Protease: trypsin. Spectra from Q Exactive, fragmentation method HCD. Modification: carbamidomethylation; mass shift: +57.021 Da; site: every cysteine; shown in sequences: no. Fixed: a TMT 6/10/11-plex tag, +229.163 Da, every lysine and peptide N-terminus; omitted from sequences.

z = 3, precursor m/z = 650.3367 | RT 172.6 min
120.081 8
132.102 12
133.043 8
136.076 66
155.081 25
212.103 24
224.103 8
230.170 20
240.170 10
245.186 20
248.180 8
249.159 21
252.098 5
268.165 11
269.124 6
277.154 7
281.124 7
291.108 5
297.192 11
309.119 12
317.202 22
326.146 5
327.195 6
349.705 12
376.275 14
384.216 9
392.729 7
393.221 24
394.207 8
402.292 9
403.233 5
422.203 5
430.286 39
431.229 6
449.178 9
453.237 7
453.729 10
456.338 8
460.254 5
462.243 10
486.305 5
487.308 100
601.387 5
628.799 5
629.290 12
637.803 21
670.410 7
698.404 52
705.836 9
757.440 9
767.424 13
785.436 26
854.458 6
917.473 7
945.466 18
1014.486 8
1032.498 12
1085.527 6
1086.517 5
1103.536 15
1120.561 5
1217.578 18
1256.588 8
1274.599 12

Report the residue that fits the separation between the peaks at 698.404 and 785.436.
Observed difference: 87.032. Matching residue: serine (S). Residue mass: 87.032.

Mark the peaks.
132.102 -> y(1), 133.043 -> imm. C(cam), 136.076 -> imm. Y, 155.081 -> internal GP, 212.103 -> internal PN, 230.170 -> intact tag, 245.186 -> y(2), 249.159 -> internal LY-CO, 268.165 -> internal LGP, 269.124 -> internal GPN, 277.154 -> internal LY, 317.202 -> b(1), 326.146 -> internal NGPG, 402.292 -> a(2), 430.286 -> b(2), 431.229 -> internal PGLY, 487.308 -> b(3), 670.410 -> a(5), 698.404 -> b(5), 757.440 -> a(6), 767.424 -> b(6)-H2O, 785.436 -> b(6), 917.473 -> a(7), 945.466 -> b(7), 1014.486 -> b(8)-H2O, 1032.498 -> b(8), 1085.527 -> b(9)-H2O, 1086.517 -> b(9)-NH3, 1103.536 -> b(9), 1217.578 -> b(10), 1256.588 -> b(11)-H2O, 1274.599 -> b(11)

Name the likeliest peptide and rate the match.
  SLGPNSCSANGPGLYLI: 99%

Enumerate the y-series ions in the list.
y1 and y2.

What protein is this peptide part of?
Hemopexin (HPX, P02790), residues 412 to 428.

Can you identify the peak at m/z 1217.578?
m/z 1217.578: b(10), the first 10 residues (SLGPNSCSAN), charge 1+.

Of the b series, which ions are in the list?
b1, b2, b3, b5, b6, b7, b8, b9, b10 and b11.